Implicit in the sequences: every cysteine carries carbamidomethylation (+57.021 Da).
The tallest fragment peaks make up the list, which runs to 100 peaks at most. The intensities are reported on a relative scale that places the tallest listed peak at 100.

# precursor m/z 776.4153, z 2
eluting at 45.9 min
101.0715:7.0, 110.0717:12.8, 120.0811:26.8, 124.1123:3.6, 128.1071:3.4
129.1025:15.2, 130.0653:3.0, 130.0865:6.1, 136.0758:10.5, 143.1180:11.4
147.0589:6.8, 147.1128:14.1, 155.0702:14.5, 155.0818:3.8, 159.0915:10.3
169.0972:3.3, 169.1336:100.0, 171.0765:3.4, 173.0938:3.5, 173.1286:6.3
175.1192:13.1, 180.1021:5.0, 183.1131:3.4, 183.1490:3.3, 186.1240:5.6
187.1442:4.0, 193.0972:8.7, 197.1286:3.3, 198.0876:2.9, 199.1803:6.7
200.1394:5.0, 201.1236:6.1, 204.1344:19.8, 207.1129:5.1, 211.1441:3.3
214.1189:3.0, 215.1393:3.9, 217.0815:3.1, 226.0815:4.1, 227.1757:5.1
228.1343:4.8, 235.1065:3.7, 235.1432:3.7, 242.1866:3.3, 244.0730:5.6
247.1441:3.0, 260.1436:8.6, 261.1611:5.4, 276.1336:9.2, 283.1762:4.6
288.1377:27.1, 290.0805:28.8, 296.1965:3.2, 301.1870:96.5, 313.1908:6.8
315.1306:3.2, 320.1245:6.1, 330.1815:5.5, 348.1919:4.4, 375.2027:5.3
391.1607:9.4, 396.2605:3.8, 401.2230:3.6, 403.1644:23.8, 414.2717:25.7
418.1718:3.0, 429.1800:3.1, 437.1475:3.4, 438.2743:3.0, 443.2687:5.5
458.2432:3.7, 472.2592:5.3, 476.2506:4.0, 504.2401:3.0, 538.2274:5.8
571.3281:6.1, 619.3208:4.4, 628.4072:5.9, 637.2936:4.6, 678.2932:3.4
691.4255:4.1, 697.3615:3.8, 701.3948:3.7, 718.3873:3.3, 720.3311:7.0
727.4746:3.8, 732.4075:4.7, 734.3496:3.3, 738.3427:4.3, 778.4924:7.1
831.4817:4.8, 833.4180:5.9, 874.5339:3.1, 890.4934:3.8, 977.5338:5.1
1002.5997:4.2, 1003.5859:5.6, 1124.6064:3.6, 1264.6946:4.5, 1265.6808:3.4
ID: [Carbamyl]-LMDFGAFVTILPGK
How sure: 90%
Molecular formula: C73H114N16O19S | Calculated monoisotopic mass: 1550.8167 Da | Backbone bonds with an ion: 10 of 13 | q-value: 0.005 | Precursor neutral mass: 1550.816 Da | Residues whose order the peaks leave open: L1-M2, G5-A6, T9-I10
Assignments:
120.0811 → immonium F
129.1025 → a1
130.0865 → y1-17
147.1128 → y1
186.1240 → y2-18
204.1344 → y2
260.1436 → a2
276.1336 → int FGA
283.1762 → y3-18
288.1377 → b2
301.1870 → y3
320.1245 → int DFG
330.1815 → int FVT-18
348.1919 → int FVT
375.2027 → int GAFV
391.1607 → int DFGA
396.2605 → y4-18
403.1644 → b3
414.2717 → y4
628.4072 → y6
678.2932 → b6
727.4746 → y7
874.5339 → y8
1002.5997 → y10
1264.6946 → y12

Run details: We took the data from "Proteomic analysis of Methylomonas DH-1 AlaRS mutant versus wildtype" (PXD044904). Biological source: Methylomonas sp. Sample details: strain: DH-1; material: cells; medium: nitrate mineral salts medium with 20% methane. Enzymatic digestion was performed using trypsin. MS2 spectra: HCD, acquired on Q Exactive Plus.